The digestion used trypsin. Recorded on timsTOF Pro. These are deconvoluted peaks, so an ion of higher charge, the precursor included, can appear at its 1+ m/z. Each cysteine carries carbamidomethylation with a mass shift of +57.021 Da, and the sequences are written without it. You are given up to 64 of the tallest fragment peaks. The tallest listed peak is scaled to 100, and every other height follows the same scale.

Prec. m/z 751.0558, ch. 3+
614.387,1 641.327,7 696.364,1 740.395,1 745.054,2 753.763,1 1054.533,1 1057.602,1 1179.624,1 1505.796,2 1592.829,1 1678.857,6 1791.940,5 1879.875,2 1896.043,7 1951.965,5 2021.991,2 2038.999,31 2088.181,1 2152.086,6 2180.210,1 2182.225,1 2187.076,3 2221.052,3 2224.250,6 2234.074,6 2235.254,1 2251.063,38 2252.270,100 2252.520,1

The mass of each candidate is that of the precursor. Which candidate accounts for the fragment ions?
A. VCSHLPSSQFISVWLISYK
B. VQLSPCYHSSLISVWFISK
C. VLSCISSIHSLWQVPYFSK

VLSCISSIHSLWQVPYFSK, labeled C. Counting the matched b and y ions gives 1 for A, 1 for B and 8 for C.

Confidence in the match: very high, 99%
Peak labels: 641.327 y5; 740.395 y6; 745.054 p-H2O^3; 1054.533 y8; 1179.624 b11-H2O; 1592.829 b14-H2O; 1678.857 y14; 1791.940 y15; 1951.965 y16; 2021.991 y17-NH3; 2038.999 y17; 2152.086 y18